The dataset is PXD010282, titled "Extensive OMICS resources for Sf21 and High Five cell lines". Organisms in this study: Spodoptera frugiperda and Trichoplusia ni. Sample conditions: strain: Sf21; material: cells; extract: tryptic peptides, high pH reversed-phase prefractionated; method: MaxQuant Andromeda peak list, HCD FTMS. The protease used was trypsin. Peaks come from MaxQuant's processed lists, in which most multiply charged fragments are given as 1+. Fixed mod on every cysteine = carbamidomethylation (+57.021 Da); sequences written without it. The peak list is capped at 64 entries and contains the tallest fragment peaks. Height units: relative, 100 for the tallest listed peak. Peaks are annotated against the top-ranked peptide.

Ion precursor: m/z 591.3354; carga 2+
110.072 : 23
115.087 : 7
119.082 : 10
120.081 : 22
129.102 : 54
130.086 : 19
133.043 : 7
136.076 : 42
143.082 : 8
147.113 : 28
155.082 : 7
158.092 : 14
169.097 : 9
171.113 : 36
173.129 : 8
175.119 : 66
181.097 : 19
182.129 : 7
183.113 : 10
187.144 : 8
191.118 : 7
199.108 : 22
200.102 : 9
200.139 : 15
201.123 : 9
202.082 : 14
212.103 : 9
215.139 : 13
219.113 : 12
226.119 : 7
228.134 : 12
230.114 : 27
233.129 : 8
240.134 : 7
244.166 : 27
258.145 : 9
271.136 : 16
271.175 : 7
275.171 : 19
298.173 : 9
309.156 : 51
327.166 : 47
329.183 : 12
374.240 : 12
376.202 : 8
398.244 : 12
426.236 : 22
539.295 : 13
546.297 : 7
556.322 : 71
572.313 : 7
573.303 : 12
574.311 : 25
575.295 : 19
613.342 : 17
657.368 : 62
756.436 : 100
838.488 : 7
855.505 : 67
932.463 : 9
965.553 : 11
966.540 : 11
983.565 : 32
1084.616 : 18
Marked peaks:
| m/z | ion |
|---|---|
| 756.436 | y7 |
| 556.322 | y5 |
| 855.505 | y8 |
| 175.119 | y1 |
| 657.368 | y6 |
| 309.156 | b3-H2O |
| 327.166 | b3 |
| 171.113 | a2 |
| 983.565 | y9 |
| 230.114 | int TQ |
| 426.236 | b4 |
| 199.108 | b2 |
| 181.097 | b2-H2O |
| 1084.616 | y10 |
| 200.139 | int QV-CO |
| 158.092 | y1-NH3 |
| 539.295 | y5-NH3 |
| 228.134 | int QV |
| 329.183 | int TQV |
| 965.553 | y9-H2O |
| 966.540 | y9-NH3 |
| 183.113 | int VT-H2O |
| 212.103 | int TQ-H2O |
| 169.097 | int PA |
| 201.123 | int VT |
| 173.129 | int VT-CO |
Proposed peptides:
  PTQVVTPAVNR: confident, 99%
Modified residues: none | Precursor mass error: -0.1 ppm | Share of listed intensity explained: 59% | Bond coverage: 7 of 10 | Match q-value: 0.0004 | Neutral mass: 1180.656 Da